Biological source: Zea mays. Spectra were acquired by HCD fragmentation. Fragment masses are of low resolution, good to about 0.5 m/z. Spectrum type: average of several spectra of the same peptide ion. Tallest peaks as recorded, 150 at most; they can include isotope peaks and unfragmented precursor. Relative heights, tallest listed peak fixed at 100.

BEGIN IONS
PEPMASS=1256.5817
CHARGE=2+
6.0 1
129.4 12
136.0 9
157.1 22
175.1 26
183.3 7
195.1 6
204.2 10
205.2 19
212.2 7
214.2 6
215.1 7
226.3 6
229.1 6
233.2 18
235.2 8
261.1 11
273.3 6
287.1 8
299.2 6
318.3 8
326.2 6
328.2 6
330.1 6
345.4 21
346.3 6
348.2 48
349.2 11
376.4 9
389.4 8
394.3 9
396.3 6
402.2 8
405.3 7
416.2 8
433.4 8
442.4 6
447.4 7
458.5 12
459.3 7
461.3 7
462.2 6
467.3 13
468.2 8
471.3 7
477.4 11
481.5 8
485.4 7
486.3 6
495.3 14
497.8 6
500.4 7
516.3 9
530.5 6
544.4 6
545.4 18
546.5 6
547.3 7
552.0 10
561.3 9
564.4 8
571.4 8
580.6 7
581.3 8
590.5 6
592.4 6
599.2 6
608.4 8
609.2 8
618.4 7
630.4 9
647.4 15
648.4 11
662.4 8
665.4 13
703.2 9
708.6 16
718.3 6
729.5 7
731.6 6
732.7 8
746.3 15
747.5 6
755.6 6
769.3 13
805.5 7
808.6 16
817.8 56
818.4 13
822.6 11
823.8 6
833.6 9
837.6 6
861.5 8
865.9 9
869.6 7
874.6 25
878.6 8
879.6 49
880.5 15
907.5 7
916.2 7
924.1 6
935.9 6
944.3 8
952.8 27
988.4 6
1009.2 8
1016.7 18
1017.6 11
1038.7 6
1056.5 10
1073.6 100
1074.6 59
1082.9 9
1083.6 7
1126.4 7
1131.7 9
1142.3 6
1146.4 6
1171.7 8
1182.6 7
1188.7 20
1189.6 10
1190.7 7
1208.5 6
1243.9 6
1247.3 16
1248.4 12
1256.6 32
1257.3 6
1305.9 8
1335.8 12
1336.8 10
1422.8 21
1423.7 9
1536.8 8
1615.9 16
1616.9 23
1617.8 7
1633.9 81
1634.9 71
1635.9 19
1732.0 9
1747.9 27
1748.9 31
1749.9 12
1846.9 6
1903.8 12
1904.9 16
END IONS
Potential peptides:
1) TMDFLGVNPN(deam)SFDGHGNYSLGLR	50%
2) TMDFLGVN(deam)PNSFDGHGNYSLGLR	45%
Peak annotations (best match):
m/z 175.1: y1
m/z 205.2: a2
m/z 215.1: b2-18
m/z 233.2: b2
m/z 328.2: y3-17
m/z 345.4: y3
m/z 348.2: b3
m/z 458.5: y4
m/z 467.3: a4
m/z 477.4: b4-18
m/z 495.3: b4
m/z 545.4: y5
m/z 546.5: y5 isotope
m/z 590.5: b5-18
m/z 608.4: b5
m/z 647.4: b6-18
m/z 665.4: b6
m/z 708.6: y6
m/z 805.5: y7-17
m/z 817.8: b15^2 or y15^2
m/z 822.6: y7
m/z 861.5: b8-17
m/z 878.6: b8
m/z 879.6: y8
m/z 880.5: y8 isotope
m/z 1016.7: y9
m/z 1017.6: y9 isotope
m/z 1073.6: y10
m/z 1074.6: y10 isotope
m/z 1171.7: y11-17
m/z 1188.7: y11
m/z 1189.6: y11 isotope
m/z 1335.8: y12
m/z 1336.8: y12 isotope
m/z 1422.8: y13
m/z 1423.7: y13 isotope
m/z 1615.9: b15-18
m/z 1616.9: y15-18 or b15-17
m/z 1633.9: b15
m/z 1634.9: y15
m/z 1635.9: y15 isotope
m/z 1732.0: y16-17
m/z 1748.9: y16
m/z 1749.9: y16 isotope
m/z 1904.9: y18